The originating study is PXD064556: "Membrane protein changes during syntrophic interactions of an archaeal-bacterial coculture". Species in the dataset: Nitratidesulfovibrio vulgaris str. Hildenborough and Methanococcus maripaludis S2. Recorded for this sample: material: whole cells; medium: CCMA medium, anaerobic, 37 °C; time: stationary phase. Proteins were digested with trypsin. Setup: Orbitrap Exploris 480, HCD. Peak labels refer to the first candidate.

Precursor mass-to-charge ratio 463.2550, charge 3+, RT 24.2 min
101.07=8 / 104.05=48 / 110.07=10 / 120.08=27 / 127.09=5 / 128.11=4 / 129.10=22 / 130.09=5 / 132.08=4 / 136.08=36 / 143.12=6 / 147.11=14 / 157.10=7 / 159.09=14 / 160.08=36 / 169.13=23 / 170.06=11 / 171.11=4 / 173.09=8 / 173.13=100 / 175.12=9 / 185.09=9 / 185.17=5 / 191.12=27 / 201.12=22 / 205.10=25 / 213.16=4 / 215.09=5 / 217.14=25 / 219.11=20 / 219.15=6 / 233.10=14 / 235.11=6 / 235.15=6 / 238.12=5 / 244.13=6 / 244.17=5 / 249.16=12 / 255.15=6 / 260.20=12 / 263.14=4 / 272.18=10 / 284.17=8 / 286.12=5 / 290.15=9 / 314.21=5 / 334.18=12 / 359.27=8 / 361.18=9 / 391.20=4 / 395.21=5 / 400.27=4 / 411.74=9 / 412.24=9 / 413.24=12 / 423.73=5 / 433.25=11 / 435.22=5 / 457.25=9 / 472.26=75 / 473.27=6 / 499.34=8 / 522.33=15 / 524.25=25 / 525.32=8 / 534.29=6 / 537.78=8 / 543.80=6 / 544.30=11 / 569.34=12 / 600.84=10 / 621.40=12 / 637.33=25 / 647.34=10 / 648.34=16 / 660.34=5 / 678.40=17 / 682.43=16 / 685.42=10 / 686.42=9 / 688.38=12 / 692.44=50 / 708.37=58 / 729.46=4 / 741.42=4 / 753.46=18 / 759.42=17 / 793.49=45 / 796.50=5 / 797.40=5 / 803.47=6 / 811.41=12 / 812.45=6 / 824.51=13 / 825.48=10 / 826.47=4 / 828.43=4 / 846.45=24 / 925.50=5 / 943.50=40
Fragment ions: y1 = 147.11, y2 = 284.17, y3 = 412.24, y4 = 525.32, y5 = 688.38, y6 = 759.42, y7 = 846.45, y7²⁺ = 423.73, y8 = 943.50, y8²⁺ = 472.26, y9²⁺ = 537.78, b2 = 201.12, b3 = 314.21, y1-H2O = 129.10, y1-NH3 = 130.09, y3-NH3 = 395.21, y7-H2O = 828.43, y8-H2O = 925.50, a2 = 173.13, prec-H2O³⁺ = 457.25, internal PSAYIQ = 660.34, immonium Q = 101.07, immonium M = 104.05, immonium H = 110.07, immonium Y = 136.08
Assignment: TVLMPSAYIQHK, probability 0.99
Molecular formula: C63H102N16O17S | Error: +7.3 ppm | From protein: DUF22 domain-containing protein (MMP1047, Q6LYE4) | Location: 61-72 | Species: Methanococcus maripaludis | Residues the ladder does not order: T1-V2
Apparently also in the isolation window: MTAVYVLK, 2+, precursor 462.77. Ions: b2 = 233.10, y2 = 260.20, y3 = 359.27, y4 = 522.33, y5 = 621.40, y6 = 692.44, y7 = 793.49